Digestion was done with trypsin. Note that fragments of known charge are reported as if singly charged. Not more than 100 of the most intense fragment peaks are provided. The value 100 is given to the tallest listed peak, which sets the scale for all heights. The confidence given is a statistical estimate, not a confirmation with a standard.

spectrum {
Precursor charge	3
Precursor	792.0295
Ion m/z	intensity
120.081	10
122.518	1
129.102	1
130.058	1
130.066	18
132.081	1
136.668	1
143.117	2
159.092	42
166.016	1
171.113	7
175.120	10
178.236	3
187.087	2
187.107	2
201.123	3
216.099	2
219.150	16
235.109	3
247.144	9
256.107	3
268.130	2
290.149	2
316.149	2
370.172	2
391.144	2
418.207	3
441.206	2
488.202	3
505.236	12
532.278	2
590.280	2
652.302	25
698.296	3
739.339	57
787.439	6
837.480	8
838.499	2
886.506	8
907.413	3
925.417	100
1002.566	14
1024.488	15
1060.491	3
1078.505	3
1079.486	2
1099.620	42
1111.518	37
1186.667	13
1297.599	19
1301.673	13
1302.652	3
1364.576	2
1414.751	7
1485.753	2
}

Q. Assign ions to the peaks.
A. 120.081 is immonium F | 159.092 is immonium W | 175.120 is y1 | 187.107 is internal SV | 216.099 is internal TN | 219.150 is a2 | 235.109 is internal FS | 247.144 is b2 | 290.149 is y2 | 370.172 is y6++ | 391.144 is internal SSDT | 418.207 is y3 | 505.236 is y4 | 652.302 is y5 | 739.339 is y6 | 907.413 is y7-H2O | 925.417 is y7 | 1024.488 is y8 | 1111.518 is y9 | 1297.599 is y10

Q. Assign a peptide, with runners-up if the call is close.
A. VFSSDTPTNGAWSVWSFSQDR
Estimated confidence: very strong
Competing matches: none found